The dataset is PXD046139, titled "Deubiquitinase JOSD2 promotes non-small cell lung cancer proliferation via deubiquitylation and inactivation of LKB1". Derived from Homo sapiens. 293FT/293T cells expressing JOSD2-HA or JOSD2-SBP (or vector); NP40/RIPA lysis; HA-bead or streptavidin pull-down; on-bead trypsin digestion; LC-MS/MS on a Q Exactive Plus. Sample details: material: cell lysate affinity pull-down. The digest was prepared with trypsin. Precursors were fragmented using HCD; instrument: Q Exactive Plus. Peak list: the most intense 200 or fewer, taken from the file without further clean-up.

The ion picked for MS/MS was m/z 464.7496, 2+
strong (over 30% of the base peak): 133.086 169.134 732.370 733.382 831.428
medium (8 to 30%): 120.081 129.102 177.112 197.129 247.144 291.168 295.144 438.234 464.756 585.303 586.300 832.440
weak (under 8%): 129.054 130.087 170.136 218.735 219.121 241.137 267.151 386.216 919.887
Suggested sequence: PVFFFGSK
Chance of being right: 0.99
Formula: C48H65N9O10; Bond coverage: 5 of 7; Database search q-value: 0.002; From protein: Histone-lysine N-methyltransferase NSD2 (NSD2, O96028); Residues: 919-926; Protein's organism: Homo sapiens; Order not fixed by the main ion series: G6-K8
Annotation: y3+ at 291.168 | y4+ at 438.234 | y5+ at 585.303 | y6+ at 732.370 | y7+ at 831.428 | b2+ at 197.129 | y1-H2O+ at 129.102 | y1-NH3+ at 130.087 | a2+ at 169.134 | int. VF at 247.144 | int. FF-CO at 267.151 | int. FF at 295.144 | imm F at 120.081 | a2+ 13C at 170.136